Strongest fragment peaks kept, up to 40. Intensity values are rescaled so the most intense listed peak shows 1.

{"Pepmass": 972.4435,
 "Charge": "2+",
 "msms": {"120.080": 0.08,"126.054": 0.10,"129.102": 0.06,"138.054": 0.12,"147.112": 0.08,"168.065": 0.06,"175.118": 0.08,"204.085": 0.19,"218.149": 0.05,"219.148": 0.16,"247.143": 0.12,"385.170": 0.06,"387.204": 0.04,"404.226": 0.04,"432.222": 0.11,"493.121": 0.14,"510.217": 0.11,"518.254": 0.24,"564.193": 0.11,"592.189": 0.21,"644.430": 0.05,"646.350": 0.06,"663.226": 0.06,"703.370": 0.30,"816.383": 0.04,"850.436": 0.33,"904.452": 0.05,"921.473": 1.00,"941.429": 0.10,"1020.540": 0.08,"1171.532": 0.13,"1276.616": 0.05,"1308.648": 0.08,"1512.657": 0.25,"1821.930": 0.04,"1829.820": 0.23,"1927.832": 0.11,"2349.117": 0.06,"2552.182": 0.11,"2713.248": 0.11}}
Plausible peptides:
1. VFANPEDC[Trioxidation]VAFGKGENAK (90%)
PTMs: trioxidation on C8
Molecular formula: C83H126N22O30S
Explained intensity: 66%
Bonds covered: 11 of 17
Protein match: Microsomal glutathione S-transferase 1 (MGST1, P10620)
Residues: 43-60
Protein's organism: Homo sapiens
Peak annotations:
- 120.080: Imm-F
- 129.102: y1-H2O+
- 147.112: y1+
- 218.149: y2+
- 219.148: a2+
- 247.143: b2+
- 404.226: a4+
- 432.222: b4+
- 493.121: PEDC[Trioxidation] internal
- 518.254: y5+
- 592.189: PEDC[Trioxidation]V internal
- 646.350: y6+
- 663.226: PEDC[Trioxidation]VA internal
- 703.370: y7+
- 850.436: y8+
- 904.452: y9-NH3+
- 921.473: y9+
- 1020.540: y10+
- 1171.532: y11+
- 1512.657: y14+

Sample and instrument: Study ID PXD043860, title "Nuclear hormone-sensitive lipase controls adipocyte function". The sample originates from Homo sapiens. Proteolysis was carried out with trypsin. Recorded on Q Exactive. The software merged each recognised isotope cluster into one peak at charge 1.